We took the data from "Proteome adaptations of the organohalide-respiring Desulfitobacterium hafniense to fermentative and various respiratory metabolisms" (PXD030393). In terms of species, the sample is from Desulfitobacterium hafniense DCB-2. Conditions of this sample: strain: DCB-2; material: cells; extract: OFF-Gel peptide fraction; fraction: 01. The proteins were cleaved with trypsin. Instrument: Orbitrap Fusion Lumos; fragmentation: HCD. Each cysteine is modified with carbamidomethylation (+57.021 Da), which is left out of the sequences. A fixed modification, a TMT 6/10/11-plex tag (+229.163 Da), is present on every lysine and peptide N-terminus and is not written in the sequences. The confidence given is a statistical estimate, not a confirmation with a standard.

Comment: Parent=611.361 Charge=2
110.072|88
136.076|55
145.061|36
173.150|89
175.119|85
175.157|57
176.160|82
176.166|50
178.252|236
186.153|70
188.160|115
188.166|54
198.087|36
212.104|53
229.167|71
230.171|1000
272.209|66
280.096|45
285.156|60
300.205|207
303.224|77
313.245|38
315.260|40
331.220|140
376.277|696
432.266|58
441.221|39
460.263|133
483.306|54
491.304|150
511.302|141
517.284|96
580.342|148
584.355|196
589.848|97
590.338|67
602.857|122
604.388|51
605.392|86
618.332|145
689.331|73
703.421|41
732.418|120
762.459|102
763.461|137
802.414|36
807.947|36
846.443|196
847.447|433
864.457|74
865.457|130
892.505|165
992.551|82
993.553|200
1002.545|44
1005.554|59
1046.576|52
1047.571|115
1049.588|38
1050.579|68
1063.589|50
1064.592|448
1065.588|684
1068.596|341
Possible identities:
  TEGTIDK | 99%
Mods: only the fixed ones
Matched intensity: 33%
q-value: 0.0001
Species: Desulfitobacterium hafniense
Neutral mass: 1220.707 Da
Order not shown by the fragments: none
Annotation: whole tag (230.171); a1 (303.224); b1 (331.220); y1 (376.277); a2 (432.266); b2 (460.263); y2 (491.304); b3 (517.284); a4 (590.338); y3 (604.388); b4 (618.332); y5 (762.459); b6 (846.443)